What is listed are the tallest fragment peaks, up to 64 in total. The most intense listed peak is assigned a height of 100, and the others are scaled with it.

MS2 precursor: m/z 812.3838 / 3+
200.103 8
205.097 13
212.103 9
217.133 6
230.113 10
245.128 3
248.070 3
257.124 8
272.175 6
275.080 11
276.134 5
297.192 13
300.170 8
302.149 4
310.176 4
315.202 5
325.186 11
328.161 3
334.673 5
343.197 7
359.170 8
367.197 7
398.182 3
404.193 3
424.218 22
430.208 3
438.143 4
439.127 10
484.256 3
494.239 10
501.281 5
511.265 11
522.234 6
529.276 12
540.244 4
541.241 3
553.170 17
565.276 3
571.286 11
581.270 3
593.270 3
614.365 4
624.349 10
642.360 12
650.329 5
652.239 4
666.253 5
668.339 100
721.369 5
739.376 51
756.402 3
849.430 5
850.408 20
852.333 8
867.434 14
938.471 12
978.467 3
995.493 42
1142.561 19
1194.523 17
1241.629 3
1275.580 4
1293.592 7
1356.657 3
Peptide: AGTIWINC(+57.02)YDVFGAQAPFGGYK
How sure: 0.90
Close rivals: n/a
Molecular formula: C114H159N27O31S; Theoretical neutral mass: 2434.1416 Da; Backbone bonds with an ion: 17 of 21; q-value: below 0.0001; Neutral mass: 2434.130 Da
Identified fragments: {"AQ internal": 200.10, "FG internal": 205.10, "b3-H2O": 212.10, "PF-CO internal": 217.13, "b3": 230.11, "PF internal": 245.13, "GAQ internal": 257.12, "IW-CO internal": 272.18, "NC(+57.02) internal": 275.08, "FGA internal": 276.13, "IW internal": 300.17, "PFG internal": 302.15, "y2": 310.18, "a4": 315.20, "b4-H2O": 325.19, "GAQA internal": 328.16, "y6(2+)": 334.67, "b4": 343.20, "PFGG internal": 359.17, "y3": 367.20, "FGAQ internal": 404.19, "y4": 424.22, "NC(+57.02)Y internal": 438.14, "C(+57.02)YD internal": 439.13, "a5": 501.28, "b5-H2O": 511.27, "PFGGY internal": 522.23, "b5": 529.28, "NC(+57.02)YD internal": 553.17, "y5": 571.29, "a6": 614.37, "b6-H2O": 624.35, "b6": 642.36, "y6": 668.34, "y7": 739.38, "b7": 756.40, "y8-NH3": 850.41, "y8": 867.43, "y9": 938.47, "y10-NH3": 978.47, "y10": 995.49, "y11": 1142.56, "b10": 1194.52, "y12": 1241.63, "b11-H2O": 1275.58, "b11": 1293.59, "y13": 1356.66}

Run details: Source organism: Dicentrarchus labrax. Experimental condition: material: liver; time: 85 days of feeding. Peptides were generated by digestion with trypsin. Measurements were performed with Q Exactive as the instrument.